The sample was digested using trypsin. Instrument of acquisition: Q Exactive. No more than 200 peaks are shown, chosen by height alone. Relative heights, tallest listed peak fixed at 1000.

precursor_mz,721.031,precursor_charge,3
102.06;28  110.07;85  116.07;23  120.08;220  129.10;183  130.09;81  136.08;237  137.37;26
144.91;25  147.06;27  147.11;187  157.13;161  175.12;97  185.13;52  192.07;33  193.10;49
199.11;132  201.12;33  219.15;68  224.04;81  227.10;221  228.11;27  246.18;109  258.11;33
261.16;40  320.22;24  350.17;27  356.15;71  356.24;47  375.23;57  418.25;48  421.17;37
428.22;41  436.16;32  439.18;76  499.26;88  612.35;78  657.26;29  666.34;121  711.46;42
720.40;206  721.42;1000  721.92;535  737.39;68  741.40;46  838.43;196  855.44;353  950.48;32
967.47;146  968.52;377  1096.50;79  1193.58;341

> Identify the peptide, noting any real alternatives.
IFTHIENLPEETAYQEVK
Match confidence: high

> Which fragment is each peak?
968.52 [b8]; 855.44 [b7]; 1193.58 [y10]; 136.08 [imm Y]; 227.10 [internal PE]; 120.08 [imm F]; 838.43 [y7]; 147.11 [y1]; 129.10 [y1-H2O]; 967.47 [y8]; 199.11 [internal PE-CO]; 666.34 [y5]; 246.18 [y2]; 499.26 [b4]; 110.07 [imm H]; 130.09 [y1-NH3]; 1096.50 [y9]; 612.35 [b5]; 356.15 [internal PEE]; 737.39 [y6]; 375.23 [y3]; 741.40 [b6]; 428.22 [b7^2]; 261.16 [b2]; 421.17 [internal YQE]; 258.11 [internal QE]; 102.06 [imm E]; 228.11 [internal PE M+1]

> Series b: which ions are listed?
b2, b4, b5, b6, b7 and b8.

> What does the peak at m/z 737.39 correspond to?
m/z 737.39 represents y6, namely the last 6 residues (AYQEVK), charge 1+.

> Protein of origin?
Uncharacterized protein YisT (yisT, O07939), residues 18 to 35.

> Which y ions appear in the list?
y1, y2, y3, y5, y6, y7, y8, y9 and y10.